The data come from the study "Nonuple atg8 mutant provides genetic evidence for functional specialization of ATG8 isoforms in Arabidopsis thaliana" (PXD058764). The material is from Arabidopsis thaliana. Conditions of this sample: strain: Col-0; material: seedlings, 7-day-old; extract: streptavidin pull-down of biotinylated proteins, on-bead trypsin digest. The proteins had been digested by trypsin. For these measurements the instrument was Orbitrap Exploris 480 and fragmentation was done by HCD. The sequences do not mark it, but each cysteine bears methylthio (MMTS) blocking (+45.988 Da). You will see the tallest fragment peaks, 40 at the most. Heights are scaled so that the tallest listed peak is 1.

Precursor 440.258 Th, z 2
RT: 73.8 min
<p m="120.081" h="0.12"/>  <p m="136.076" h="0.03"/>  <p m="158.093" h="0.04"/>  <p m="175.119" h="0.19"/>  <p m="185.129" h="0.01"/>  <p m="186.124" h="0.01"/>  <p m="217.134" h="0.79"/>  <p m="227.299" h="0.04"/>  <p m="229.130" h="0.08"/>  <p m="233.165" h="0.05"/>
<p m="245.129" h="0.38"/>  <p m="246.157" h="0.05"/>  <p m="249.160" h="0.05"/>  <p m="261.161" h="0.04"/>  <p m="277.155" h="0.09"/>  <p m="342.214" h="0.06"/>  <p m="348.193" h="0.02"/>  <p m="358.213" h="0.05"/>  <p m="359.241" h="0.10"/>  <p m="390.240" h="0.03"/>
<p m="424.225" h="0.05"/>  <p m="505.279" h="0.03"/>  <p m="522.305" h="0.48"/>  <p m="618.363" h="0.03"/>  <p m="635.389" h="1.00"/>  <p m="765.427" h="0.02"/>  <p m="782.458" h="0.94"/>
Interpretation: PFLYLAR (prob. 0.99)
Modified residues: none
Monoisotopic mass: 878.5014 Da
Explained intensity: 99%
Observed mass: 878.501 Da
Fragment annotation: 120.08 is F immonium, 136.08 is Y immonium, 158.09 is y1-NH3, 175.12 is y1, 185.13 is LA internal, 217.13 is a2, 229.13 is y2-NH3, 233.17 is FL-CO internal, 245.13 is b2, 246.16 is y2, 249.16 is LY-CO internal, 261.16 is FL internal, 277.16 is LY internal, 342.21 is y3-NH3, 348.19 is YLA internal, 358.21 is b3, 359.24 is y3, 390.24 is LYL internal, 424.23 is FLY internal, 505.28 is y4-NH3, 522.31 is y4, 618.36 is y5-NH3, 635.39 is y5, 765.43 is y6-NH3, 782.46 is y6